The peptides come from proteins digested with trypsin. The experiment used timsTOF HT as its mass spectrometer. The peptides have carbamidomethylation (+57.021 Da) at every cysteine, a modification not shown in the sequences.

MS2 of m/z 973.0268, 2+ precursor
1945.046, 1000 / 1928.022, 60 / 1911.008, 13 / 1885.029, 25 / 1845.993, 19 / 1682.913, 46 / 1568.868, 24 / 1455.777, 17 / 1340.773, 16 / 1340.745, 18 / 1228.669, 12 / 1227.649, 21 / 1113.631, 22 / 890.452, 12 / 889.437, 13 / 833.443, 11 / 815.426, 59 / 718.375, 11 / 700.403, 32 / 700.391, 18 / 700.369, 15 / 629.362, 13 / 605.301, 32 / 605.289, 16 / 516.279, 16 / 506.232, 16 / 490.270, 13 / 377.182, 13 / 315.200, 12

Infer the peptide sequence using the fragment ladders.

With m/z 973.0268 and charge 2+, the precursor has a neutral mass of 1944.039 Da.

Start at 19.018 (water plus a proton) and follow the y series from the C-terminus:
y ion 315.200: +296.182 = residues left unassigned
y ion 516.279: +201.079 = a gap (could be N + S, in either order)
y ion 629.362: +113.083 = L/I
y ion 700.403: +71.041 = A
y ion 815.426: +115.023 = a gap consistent with D
y ion 1113.631: +298.205 = residues left unassigned
y ion 1340.745: +227.114 = a gap (could be L/I + N, or Q + V, in either order)
y ion 1455.777: +115.032 = D
y ion 1568.868: +113.091 = L/I
y ion 1682.913: +114.045 = N
y ion 1845.993: +163.080 = Y
End of the y ladder to MH+: 99.05 = V

In the b series, reading runs from the N-terminus and begins at a proton (1.007):
b ion 377.182: +376.175 = residues left unassigned
b ion 490.270: +113.088 = L/I
b ion 605.289: +115.019 = D
b ion 718.375: +113.086 = L/I
b ion 889.437: +171.062 = a gap (could be G + N, in either order)

From b 718.375, y 1113.631 and the neutral mass: 114.05 = N
From b 889.437, y 1113.631 and the neutral mass: 57.01 = G
From b 889.437, y 815.426 and the neutral mass: 241.19 = a gap (could be K + L/I, in either order)

What the steps support is VYNLDLNG<241.19><115.023>AL<201.079><296.182>; they leave the rest open. Any L could be I.

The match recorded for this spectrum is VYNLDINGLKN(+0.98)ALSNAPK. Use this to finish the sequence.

241.19 Da is LK, whose residues add up to 241.179.
115.023 Da is N(+0.98), whose residues add up to 115.027.
201.079 Da is SN, whose residues add up to 201.075.
296.182 Da is APK, whose residues add up to 296.185.
Calculated mass 1944.032 Da; observed 1944.039 Da.

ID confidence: 98%
Labelled peaks:
y3: 315.20
b3: 377.18
b4: 490.27
y5: 516.28
b5: 605.29
y6: 629.36
b6-H2O: 700.37
y7: 700.40
b6: 718.38
y8: 815.43
y16-NH3 2+: 833.44
b8: 889.44
y11: 1113.63
y12: 1227.65
y13: 1340.75
y14: 1455.78
y15: 1568.87
y16: 1682.91
y17: 1845.99
precursor: 1945.05